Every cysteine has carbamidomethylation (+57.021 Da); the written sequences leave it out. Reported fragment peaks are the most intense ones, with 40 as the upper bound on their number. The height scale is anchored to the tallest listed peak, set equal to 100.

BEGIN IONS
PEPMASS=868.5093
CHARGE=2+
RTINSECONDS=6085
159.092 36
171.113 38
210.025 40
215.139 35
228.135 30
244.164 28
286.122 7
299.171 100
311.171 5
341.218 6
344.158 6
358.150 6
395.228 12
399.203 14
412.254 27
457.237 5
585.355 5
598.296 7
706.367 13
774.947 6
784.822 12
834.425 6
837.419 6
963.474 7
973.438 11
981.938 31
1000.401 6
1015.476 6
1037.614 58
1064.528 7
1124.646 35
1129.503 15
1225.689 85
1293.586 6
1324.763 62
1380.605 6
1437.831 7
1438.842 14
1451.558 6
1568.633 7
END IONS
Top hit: GIQIVTSPYTILFKR (90%)
Share of listed intensity explained: 57%
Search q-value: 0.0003
Peak annotations: 1037.614 y8+ | 1124.646 y9+ | 1225.689 y10+ | 1324.763 y11+ | 1437.831 y12+ | 171.113 b2+ | 299.171 b3+ | 412.254 b4+ | 774.947 y13-NH3++ | 395.228 b4-NH3+ | 215.139 TI internal | 341.218 QIV internal

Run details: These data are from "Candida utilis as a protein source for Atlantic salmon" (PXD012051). The biological source of the sample is Salmo salar. Sample conditions: material: blood plasma. Enzyme: trypsin. What were the spectra measured on? Q Exactive.